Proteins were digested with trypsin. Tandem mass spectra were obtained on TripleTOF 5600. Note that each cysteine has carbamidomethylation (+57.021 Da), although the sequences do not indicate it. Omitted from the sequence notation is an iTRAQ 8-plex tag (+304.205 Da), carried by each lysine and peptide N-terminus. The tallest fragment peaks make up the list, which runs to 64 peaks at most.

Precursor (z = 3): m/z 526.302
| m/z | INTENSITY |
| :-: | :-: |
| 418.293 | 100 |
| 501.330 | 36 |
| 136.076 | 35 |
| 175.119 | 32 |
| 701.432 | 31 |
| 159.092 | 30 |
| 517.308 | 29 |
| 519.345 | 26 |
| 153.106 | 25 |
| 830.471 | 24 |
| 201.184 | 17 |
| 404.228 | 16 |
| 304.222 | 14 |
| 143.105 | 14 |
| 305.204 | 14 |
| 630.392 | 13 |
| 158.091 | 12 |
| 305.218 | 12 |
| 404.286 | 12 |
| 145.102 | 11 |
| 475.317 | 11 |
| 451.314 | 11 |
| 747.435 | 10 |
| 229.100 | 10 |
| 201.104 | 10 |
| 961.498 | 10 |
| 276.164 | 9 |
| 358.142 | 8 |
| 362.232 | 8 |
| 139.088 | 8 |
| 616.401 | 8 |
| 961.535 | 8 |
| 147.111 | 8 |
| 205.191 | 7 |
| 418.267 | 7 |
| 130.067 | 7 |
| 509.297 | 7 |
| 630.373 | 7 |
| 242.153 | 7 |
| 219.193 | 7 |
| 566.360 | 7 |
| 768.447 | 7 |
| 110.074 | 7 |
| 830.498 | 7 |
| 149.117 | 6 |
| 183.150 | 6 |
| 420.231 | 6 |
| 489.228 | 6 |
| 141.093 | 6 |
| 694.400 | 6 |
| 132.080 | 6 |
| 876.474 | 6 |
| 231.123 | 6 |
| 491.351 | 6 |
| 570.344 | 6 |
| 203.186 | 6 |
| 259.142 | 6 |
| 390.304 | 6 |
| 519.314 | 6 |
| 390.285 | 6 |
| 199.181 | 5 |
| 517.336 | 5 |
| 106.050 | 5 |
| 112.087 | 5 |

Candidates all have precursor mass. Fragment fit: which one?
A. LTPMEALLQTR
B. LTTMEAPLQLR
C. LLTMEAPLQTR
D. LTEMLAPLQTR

A
b and y ions matched to peaks: 13 for A, 3 for B, 5 for C and 6 for D.

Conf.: 0.99
Peak annotations:
m/z 175.119: y1
m/z 276.164: y2
m/z 404.228: y3
m/z 517.308: y4
m/z 630.392: y5
m/z 701.432: y6
m/z 830.471: y7
m/z 961.498: y8
m/z 418.293: b1
m/z 519.345: b2
m/z 616.401: b3
m/z 747.435: b4
m/z 876.474: b5
m/z 158.091: y1-NH3
m/z 259.142: y2-NH3
m/z 501.330: b2-H2O
m/z 390.304: a1
m/z 491.351: a2
m/z 201.104: internal PM-CO
m/z 229.100: internal PM
m/z 358.142: internal PME
m/z 112.087: imm R-NH3